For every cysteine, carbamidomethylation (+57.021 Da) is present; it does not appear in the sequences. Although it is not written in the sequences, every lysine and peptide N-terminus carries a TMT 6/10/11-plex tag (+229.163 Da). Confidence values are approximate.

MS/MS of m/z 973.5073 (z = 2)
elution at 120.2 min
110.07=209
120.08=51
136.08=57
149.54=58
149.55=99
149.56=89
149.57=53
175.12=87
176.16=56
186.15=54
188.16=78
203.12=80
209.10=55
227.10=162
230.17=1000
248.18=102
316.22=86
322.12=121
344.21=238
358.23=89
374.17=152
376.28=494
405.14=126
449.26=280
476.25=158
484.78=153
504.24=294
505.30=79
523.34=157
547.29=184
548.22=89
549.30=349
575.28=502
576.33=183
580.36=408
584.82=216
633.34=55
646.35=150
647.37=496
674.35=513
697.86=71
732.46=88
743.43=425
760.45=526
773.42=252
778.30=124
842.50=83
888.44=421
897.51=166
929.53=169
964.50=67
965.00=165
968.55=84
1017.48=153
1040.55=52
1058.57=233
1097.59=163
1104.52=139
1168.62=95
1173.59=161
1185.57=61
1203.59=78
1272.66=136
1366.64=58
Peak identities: 376.28 (y1), 523.34 (y2), 580.36 (y3), 743.43 (y4), 842.50 (y5), 929.53 (y6), 1058.57 (y7), 1173.59 (y8), 1272.66 (y9), 344.21 (b1), 504.24 (b2), 575.28 (b3), 674.35 (b4), 773.42 (b5), 888.44 (b6), 1017.48 (b7), 1104.52 (b8), 1203.59 (b9), 1366.64 (b10), 1040.55 (y7-H2O), 1185.57 (b9-H2O), 316.22 (a1), 476.25 (a2), 547.29 (a3), 646.35 (a4), 964.50 (p-H2O++), 965.00 (p-NH3++), 120.08 (imm. F), 136.08 (imm. Y), 230.17 (cleaved tag)
Best candidate: NCAVVDESVYGFK
Match confidence: very high
Modifications: only the fixed ones | Chemical formula: C81[13C]8H138N18[15N]2O26S | Calculated monoisotopic mass: 1945.0021 Da | Precursor mass error: -1.1 ppm | Intensity explained: 59% | Stretches of unproven order: none

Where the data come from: The sample was obtained from Sus scrofa domesticus. Sample details: strain: Large White; material: myocardial tissue. The enzyme used for digestion was trypsin. Recorded with HCD fragmentation (instrument: Orbitrap Fusion).